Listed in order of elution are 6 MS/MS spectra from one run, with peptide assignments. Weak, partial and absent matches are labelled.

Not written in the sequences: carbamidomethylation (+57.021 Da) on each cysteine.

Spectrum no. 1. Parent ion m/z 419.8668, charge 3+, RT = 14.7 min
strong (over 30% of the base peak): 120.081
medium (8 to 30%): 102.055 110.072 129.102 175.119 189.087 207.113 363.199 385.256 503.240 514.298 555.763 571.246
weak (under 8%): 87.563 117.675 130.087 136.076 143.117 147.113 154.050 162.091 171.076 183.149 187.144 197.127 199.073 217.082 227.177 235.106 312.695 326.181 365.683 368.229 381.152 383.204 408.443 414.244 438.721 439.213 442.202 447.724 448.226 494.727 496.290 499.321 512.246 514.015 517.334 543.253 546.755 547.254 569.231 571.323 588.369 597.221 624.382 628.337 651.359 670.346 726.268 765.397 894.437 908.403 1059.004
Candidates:
* FSEENHEPLR	secure
Theoretical neutral mass: 1256.5786 Da | Backbone bonds with an ion: 8 of 9 | Protein's organism: Homo sapiens
Ion assignments:
102.06: imm(E)
110.07: imm(H)
120.08: imm(F)
175.12: y1
189.09: internal SE-CO
199.07: internal SE-H2O
207.11: a2
217.08: internal SE
235.11: b2
326.18: y5++
368.23: y3-NH3
381.15: internal ENH
383.20: y6++
385.26: y3
438.72: y7-H2O++
439.21: y7-NH3++
447.72: y7++
496.29: y4-H2O
503.24: y8-H2O++
512.25: y8++
514.30: y4
546.76: y9-H2O++
547.25: y9-NH3++
555.76: y9++
651.36: y5
765.40: y6
894.44: y7

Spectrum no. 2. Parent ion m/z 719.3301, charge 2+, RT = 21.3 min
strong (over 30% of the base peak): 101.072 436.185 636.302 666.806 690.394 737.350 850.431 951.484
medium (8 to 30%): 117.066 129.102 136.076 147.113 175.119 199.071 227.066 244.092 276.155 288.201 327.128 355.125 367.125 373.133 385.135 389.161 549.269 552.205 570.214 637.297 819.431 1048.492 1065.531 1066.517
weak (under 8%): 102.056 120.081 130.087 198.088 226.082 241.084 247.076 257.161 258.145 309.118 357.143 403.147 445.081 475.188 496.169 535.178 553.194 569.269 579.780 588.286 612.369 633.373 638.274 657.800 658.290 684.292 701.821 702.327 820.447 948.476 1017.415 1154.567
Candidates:
* EDQNTLTSICEK	secure
Theoretical neutral mass: 1436.6453 Da | Backbone bonds with an ion: 9 of 11 | Protein's organism: Homo sapiens
Ion assignments:
101.07: imm(Q)
102.06: a1
129.10: y1-H2O
130.09: y1-NH3
147.11: y1
227.07: b2-H2O
244.09: internal DQ
258.15: y2-H2O
276.16: y2
355.13: b3-H2O
373.13: b3
436.19: y3
549.27: y4
570.21: b5-H2O
588.29: y10-H2O++
636.30: y5
684.29: b6-NH3
737.35: y6
850.43: y7
951.48: y8
1048.49: y9-NH3
1065.53: y9

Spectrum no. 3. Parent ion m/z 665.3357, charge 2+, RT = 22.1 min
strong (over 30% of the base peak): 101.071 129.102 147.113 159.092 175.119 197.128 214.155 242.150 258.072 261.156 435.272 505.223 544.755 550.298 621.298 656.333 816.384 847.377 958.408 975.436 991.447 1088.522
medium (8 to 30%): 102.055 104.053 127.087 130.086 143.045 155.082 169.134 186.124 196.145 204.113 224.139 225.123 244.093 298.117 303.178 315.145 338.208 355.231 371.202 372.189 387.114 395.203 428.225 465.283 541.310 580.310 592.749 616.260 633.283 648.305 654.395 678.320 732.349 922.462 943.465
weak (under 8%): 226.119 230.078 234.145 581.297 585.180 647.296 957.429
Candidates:
* QLLQDVQDENK	secure
Theoretical neutral mass: 1328.6572 Da | Backbone bonds with an ion: 8 of 10 | Protein's organism: Homo sapiens
Ion assignments:
101.07: a1
102.06: imm(E)
129.10: y1-H2O
130.09: y1-NH3
147.11: y1
214.16: a2
224.14: b2-H2O
225.12: b2-NH3
242.15: b2
244.09: internal QD
261.16: y2
338.21: b3-NH3
355.23: b3
372.19: y3-H2O
465.28: b4-H2O
505.22: y4
580.31: b5-H2O
581.30: b5-NH3
616.26: y5-NH3
633.28: y5
656.33: parent-H2O++
732.35: y6
847.38: y7
922.46: b8-H2O
957.43: y8-H2O
958.41: y8-NH3
975.44: y8
1088.52: y9

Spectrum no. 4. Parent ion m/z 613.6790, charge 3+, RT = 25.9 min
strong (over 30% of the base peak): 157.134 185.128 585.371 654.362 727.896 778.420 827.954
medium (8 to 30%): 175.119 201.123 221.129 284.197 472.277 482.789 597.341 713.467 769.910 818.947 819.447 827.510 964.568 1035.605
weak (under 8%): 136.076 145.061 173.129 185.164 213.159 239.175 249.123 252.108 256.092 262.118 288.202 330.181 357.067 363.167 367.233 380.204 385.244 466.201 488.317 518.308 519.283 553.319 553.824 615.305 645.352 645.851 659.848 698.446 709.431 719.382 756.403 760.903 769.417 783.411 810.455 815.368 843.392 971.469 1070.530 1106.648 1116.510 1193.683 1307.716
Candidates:
* ALVTFNSAAHNKPSLIR	secure
Theoretical neutral mass: 1838.0163 Da | Backbone bonds with an ion: 14 of 16 | Protein's organism: Homo sapiens
Ion assignments:
157.13: a2
173.13: internal VT-CO
175.12: y1
185.13: b2
185.16: internal LV-CO
201.12: internal VT
213.16: internal LV
221.13: internal TF-CO
249.12: internal TF
252.11: internal HN
262.12: internal FN
284.20: b3
288.20: y2
363.17: internal TFN
367.23: b4-H2O
380.20: internal HNK
385.24: b4
482.79: y8++
488.32: y4
518.31: y9++
519.28: y14+++
553.82: y10++
585.37: y5
597.34: y11++
645.35: y12-H2O++
645.85: y12-NH3++
654.36: y12++
713.47: y6
719.38: y13-NH3++
727.90: y13++
769.42: y14-H2O++
769.91: y14-NH3++
778.42: y14++
818.95: y15-H2O++
819.45: y15-NH3++
827.51: y7
827.95: y15++
964.57: y8
1035.61: y9
1106.65: y10
1193.68: y11
1307.72: y12

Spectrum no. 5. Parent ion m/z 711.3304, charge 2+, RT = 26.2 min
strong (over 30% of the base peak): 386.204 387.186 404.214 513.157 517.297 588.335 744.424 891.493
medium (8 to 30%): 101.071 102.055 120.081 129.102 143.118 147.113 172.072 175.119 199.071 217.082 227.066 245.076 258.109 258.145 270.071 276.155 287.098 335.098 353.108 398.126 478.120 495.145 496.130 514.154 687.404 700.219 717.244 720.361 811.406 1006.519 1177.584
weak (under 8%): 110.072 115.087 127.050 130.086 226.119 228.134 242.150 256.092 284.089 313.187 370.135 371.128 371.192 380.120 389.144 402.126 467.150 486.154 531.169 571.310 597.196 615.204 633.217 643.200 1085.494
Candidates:
* EDGNDFGVAIQEK	secure
Theoretical neutral mass: 1420.6470 Da | Backbone bonds with an ion: 10 of 12 | Protein's organism: Homo sapiens
Ion assignments:
101.07: imm(Q)
102.06: a1
120.08: imm(F)
129.10: y1-H2O
130.09: y1-NH3
147.11: y1
172.07: internal GN
217.08: a2
227.07: b2-H2O
228.13: internal GVA
242.15: internal IQ
245.08: b2
258.11: internal QE
258.15: y2-H2O
276.16: y2
284.09: b3-H2O
287.10: internal DGN
313.19: internal AIQ
371.19: internal IQE
386.20: y3-H2O
387.19: y3-NH3
398.13: b4-H2O
402.13: internal DGND
404.21: y3
513.16: b5-H2O
517.30: y4
531.17: b5
571.31: y5-NH3
588.34: y5
687.40: y6
717.24: b7-H2O
744.42: y7
891.49: y8
1006.52: y9
1177.58: y11

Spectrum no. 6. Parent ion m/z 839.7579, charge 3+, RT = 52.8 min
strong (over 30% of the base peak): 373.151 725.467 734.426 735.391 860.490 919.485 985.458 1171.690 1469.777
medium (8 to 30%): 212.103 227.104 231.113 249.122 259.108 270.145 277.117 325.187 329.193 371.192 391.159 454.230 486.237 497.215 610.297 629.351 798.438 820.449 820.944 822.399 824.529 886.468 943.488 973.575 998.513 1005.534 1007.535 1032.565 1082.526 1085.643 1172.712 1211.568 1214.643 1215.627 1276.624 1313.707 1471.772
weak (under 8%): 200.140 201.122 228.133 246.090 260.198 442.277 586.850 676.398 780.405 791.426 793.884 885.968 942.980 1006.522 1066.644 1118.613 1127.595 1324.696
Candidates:
* EFNLQNMGLPDFHIPENLFLK picked at isotope +1	favoured
Ion assignments:
249.12: a2
259.11: b2-H2O
260.20: y2
277.12: b2
373.15: b3-H2O
391.16: b3
454.23: internal IPEN
486.24: b4-H2O
497.22: internal PDFH
610.30: internal PDFHI
629.35: y10++
735.39: y12++
820.45: y14++
820.94: y14++ M+1
860.49: y7
885.97: y15++
886.47: y15++ M+1
942.98: y16++
943.49: y16++ M+1
973.58: y8
998.51: y17-NH3++
1469.78: y12

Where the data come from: Material from Homo sapiens was analysed. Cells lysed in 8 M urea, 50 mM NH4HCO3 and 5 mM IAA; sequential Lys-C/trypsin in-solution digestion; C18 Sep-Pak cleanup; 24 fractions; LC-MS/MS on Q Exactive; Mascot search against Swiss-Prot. The sample: run type: fraction series; strain: Hep3B; material: cells; health: hepatocellular carcinoma; method: Q Exactive, data-dependent LC-MS/MS; fraction: fraction 17. Fragmentation was done with HCD.